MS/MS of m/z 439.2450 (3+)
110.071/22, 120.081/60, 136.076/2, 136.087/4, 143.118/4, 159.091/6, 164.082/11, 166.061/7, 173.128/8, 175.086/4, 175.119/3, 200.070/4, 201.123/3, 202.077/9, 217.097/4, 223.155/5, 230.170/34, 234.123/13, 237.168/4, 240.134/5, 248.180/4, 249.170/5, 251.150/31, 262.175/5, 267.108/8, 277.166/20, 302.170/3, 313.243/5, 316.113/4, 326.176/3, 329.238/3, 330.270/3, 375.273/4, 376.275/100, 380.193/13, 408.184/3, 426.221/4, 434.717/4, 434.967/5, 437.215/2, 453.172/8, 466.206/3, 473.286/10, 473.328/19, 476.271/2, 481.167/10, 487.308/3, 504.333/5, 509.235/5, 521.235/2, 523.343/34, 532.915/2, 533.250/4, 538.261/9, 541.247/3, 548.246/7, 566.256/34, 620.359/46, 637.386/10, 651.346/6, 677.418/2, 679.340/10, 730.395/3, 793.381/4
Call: LHEEGLNFK[TMT6plex] (prob. 0.99)
Modified residues: a TMT 6/10/11-plex tag on K9 | Molecular formula: C57[13C]4H95N14[15N]O17 | Error: -0.2 ppm | Cleavages seen: 7 of 8 | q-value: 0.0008 | Protein: Bifunctional (P)ppGpp synthetase/guanosine-3',5'-bis(Diphosphate) 3'-pyrophosphohydrolase (EU348_09635, A0A411DM37) | Observed mass: 1314.713 Da
Explained peaks: y1 at 376.275 | immonium F at 120.081 | y3-NH3 at 620.359 | cleaved tag at 230.170 | y2 at 523.343 | b5 at 566.256 | b2 at 251.150 | immonium H at 110.071 | b3 at 380.193 | b6 at 679.340 | y3 at 637.386 | a5 at 538.261 | HE internal at 267.108 | HEEG internal at 453.172 | b5-H2O at 548.246 | a6 at 651.346 | b4 at 509.235 | a2 at 223.155 | y2²⁺ at 262.175 | b7 at 793.381 | EEG internal at 316.113

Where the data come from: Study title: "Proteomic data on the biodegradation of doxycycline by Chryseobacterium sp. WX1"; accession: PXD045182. Sample organism: Chryseobacterium sp. P567. Proteolysis: trypsin. Spectra were acquired by HCD fragmentation; the instrument was Orbitrap Exploris 480.